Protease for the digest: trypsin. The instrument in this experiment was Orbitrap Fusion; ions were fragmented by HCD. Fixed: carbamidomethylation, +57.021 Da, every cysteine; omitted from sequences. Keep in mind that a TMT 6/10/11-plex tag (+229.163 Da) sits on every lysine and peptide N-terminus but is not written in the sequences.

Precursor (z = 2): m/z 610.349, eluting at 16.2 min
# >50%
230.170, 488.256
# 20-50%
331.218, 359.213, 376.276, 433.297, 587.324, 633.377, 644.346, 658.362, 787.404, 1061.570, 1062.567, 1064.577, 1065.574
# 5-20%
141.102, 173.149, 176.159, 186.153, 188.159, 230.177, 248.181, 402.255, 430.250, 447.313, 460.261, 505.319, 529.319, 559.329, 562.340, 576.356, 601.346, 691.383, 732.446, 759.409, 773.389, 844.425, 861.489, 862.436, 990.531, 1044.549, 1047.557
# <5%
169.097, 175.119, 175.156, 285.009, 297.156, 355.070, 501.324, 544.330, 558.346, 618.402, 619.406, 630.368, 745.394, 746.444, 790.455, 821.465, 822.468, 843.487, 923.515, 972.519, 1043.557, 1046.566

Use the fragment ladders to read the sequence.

The precursor has m/z 610.349 and charge 2+, which gives a neutral mass of 1218.683 Da.

y ladder as read from the C-terminus, with water plus a proton (19.018) as the base:
y1 376.276: +357.258 = K(+229.16)
y2 433.297: +57.021 = G
y3 562.340: +129.043 = E
y4 633.377: +71.037 = A
y5 732.446: +99.069 = V
y6 861.489: +129.043 = E
From the last y ion to the whole peptide (MH+): 358.20 = E with the terminal +229.16

From the N-terminus, the b series, with one proton (1.007) as its origin:
b1 359.213: +358.206 = E with the terminal +229.16
b2 488.256: +129.043 = E
b3 587.324: +99.068 = V
b4 658.362: +71.038 = A
b5 787.404: +129.042 = E
b6 844.425: +57.021 = G
Gap from the last b ion to MH+ - H2O: 357.26 = K(+229.16)

Result: EEVAEGK, 1218.686 Da (calculated).

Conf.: very high
Assigned peaks: tag ion at 230.17; b2 at 488.26; b1 at 359.21; y2 at 433.30; y1 at 376.28; b3 at 587.32; y4 at 633.38; a1 at 331.22; b4 at 658.36; b5 at 787.40; y3 at 562.34; a2 at 460.26; y6 at 861.49; y5 at 732.45; a3 at 559.33; b6 at 844.43; a5 at 759.41; prec-H2O 2+ at 601.35; a4 at 630.37; y3-H2O at 544.33